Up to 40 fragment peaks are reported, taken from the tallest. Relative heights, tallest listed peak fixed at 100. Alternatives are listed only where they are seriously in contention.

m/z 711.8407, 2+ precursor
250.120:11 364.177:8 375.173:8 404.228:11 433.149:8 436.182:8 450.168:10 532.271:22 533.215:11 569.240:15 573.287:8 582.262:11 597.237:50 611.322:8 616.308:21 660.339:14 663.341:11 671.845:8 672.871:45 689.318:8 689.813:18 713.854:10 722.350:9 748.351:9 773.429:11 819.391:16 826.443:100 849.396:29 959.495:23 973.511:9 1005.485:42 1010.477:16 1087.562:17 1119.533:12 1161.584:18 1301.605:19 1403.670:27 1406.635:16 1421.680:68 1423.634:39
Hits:
1) STM(+15.99)NFPIGGPTER (prob. 90%)
Modified residues: oxidation on M3; Formula: C60H95N17O21S; Intensity explained: 30%; Residues the ladder does not order: S1-M3, P6-I7, G8-T11, E12-R13
Peak identities: y8 (826.44), b5 (597.24), y6 (616.31), y10 (1087.56), a5 (569.24), b11 (1119.53), b4 (450.17), y9 (973.51), b4-NH3 (433.15)

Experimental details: Proteins were cut into peptides with trypsin. Data acquired on timsTOF Pro.